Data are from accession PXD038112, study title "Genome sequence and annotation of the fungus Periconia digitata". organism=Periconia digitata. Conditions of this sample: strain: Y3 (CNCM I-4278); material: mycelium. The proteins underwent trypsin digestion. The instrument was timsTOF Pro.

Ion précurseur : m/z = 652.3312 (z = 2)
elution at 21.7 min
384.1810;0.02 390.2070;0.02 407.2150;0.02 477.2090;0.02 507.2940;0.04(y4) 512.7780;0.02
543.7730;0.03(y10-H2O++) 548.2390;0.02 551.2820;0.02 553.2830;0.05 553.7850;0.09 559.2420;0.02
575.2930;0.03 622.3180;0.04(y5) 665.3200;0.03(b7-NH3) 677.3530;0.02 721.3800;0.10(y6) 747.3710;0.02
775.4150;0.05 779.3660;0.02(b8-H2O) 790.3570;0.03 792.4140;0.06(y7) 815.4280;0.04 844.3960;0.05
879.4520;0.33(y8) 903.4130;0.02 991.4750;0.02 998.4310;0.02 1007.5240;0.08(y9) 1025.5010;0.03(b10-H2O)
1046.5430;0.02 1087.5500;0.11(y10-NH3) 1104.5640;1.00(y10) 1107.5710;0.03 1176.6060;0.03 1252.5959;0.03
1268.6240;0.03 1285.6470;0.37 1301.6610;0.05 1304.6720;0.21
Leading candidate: QAPQSAVDVFNK
Confidence in the match: 99%
Lower-ranked matches: -
Chemical formula: C57H90N16O19
Monoisotopic mass: 1302.6568 Da
Mass error: -6.9 ppm
Matched intensity: 58%
Cleavages seen: 7 of 11
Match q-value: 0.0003
Protein match: ABC transporter domain-containing protein (PDIGIT_LOCUS3732, A0A9W4U8C4)
Protein positions: 389-400
Species: Periconia digitata
Neutral mass: 1302.648 Da
Termini: one end was not made by the enzyme
Order taken from the database: Q1-A2, V9-K12